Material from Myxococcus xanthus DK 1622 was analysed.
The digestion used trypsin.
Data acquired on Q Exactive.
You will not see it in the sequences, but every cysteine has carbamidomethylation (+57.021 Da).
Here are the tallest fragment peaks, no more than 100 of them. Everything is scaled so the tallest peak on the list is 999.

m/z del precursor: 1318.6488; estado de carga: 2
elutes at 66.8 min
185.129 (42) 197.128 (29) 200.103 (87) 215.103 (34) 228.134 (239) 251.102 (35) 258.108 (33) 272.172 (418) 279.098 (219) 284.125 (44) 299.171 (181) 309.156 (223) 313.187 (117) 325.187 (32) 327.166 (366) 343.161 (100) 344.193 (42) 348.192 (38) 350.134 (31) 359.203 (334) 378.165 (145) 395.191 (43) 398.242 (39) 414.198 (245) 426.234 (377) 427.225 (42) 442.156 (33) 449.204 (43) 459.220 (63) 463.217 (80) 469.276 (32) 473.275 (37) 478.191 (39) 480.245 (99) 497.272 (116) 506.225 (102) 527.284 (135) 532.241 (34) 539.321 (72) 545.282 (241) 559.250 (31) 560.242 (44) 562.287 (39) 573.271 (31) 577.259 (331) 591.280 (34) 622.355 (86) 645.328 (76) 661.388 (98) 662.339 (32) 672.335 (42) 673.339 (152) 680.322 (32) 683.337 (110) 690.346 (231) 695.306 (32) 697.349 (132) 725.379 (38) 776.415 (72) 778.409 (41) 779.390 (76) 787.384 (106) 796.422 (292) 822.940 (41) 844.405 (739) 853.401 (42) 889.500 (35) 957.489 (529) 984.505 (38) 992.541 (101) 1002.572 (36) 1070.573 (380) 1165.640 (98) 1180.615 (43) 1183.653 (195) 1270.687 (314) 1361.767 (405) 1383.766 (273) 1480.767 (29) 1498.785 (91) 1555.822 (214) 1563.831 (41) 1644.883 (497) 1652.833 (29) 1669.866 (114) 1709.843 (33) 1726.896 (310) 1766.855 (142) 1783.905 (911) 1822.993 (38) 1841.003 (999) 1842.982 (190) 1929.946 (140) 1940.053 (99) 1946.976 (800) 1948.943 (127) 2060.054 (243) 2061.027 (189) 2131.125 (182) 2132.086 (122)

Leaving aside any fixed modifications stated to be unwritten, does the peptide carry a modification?
Nope.

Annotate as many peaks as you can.
272.17: y2, 359.20: y3, 545.28: y4, 673.34: y5, 787.38: y6, 844.41: y7, 957.49: y8, 1070.57: y9, 1183.65: y10, 1270.69: y11, 1383.77: y12, 1555.82: y14, 778.41: y14^2+, 1669.87: y15, 1726.90: y16, 1783.91: y17, 1946.98: y18, 2060.05: y19, 279.10: b2, 378.17: b3, 506.23: b4, 577.26: b5, 690.35: b6, 853.40: b7, 1165.64: y10-H2O, 1652.83: y15-NH3, 1929.95: y18-NH3, 559.25: b5-H2O, 672.34: b6-H2O, 251.10: a2, 185.13: internal AL, 200.10: internal QA, 215.10: internal DV, 228.13: internal VQ, 299.17: internal VQA, 313.19: internal QAL, 343.16: internal DVQ, 348.19: internal ALY, 398.24: internal LLGN, 414.20: internal DVQA

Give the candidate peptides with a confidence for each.
YDVQALYGGNGDLSLLLGNQWSPR
Confidence in the match: 90%

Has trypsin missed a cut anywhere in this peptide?
Missed sites: 0.

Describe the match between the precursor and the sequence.
Referenced to the computed m/z of 1318.6588, the error is -7.6 ppm.

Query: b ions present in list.
b2, b3, b4, b5, b6 and b7.

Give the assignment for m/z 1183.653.
Peak m/z 1183.653 -> y10: the last 10 residues (LLLGNQWSPR), charge 1+.